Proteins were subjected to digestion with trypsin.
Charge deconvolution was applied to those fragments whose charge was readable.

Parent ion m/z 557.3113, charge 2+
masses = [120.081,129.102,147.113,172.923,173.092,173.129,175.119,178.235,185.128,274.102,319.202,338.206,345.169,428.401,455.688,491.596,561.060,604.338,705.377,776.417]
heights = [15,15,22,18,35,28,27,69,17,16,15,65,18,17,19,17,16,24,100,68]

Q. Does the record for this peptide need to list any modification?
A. Yes. What should be reported: cyclisation to pyroglutamate on the N-terminus.

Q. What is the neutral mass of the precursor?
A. 1112.608 Da, calculated as (m/z − 1.00728) × 2.

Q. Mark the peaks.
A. 147.11 (y1); 319.20 (y3); 604.34 (y6); 705.38 (y7); 776.42 (y8); 338.21 (b3); 129.10 (y1-H2O); 173.09 (AT internal); 185.13 (LA internal)

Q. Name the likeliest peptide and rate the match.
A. (pyro)-QLLATADVATK (99%)